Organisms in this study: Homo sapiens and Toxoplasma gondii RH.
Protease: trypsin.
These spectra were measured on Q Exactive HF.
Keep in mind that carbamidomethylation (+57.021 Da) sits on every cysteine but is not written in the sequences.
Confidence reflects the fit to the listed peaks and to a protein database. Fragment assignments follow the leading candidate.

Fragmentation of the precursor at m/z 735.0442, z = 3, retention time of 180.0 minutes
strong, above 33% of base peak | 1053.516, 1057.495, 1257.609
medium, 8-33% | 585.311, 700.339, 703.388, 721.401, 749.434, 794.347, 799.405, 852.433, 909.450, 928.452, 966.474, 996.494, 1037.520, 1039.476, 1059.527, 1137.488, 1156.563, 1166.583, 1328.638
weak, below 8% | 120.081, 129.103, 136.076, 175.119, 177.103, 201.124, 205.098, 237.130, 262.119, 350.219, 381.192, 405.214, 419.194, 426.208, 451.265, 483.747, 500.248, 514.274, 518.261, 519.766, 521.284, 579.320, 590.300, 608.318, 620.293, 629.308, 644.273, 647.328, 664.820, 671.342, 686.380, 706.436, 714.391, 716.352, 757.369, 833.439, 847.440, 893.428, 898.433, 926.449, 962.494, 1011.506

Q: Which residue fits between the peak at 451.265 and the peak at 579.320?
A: The residue matching the gap of 128.055 is glutamine (Q), residue mass 128.059.

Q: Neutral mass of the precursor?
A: Mass (neutral) 2202.111 Da, computed as (m/z − 1.00728) × 3.

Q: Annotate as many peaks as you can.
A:
- y1 +R, 175.119
- y3 +LY, 451.265
- y4 +Q, 579.320
- y6 +GL, 749.434
- y7 +C, 909.450
- y8 +S, 996.494
- y9 +G, 1053.516
- y10 +I, 1166.583
- b5, 521.284
- b6 +S, 608.318
- b7 +I, 721.401
- b8 +M, 852.433
- b9 +N, 966.474
- b9^2+, 483.747
- b10 +A, 1037.520
- y9-H2O^2+, 518.261
- b6-H2O, 590.300
- b7-H2O, 703.388
- internal QLY, 405.214
- imm(Y), 136.076

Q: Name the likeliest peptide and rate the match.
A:
#1 VVHNASIMNAIGSCGLQLYR - 0.99

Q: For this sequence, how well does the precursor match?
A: We calculate m/z 735.0419, so the error is +3.2 ppm.

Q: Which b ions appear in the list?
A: b5, b6, b7, b8, b9 and b10.

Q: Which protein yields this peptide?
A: diphthine methyl ester synthase (BN1205_001910, B9PRB0, Toxoplasma gondii), residues 108 to 127.

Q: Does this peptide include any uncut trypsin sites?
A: Count: 0.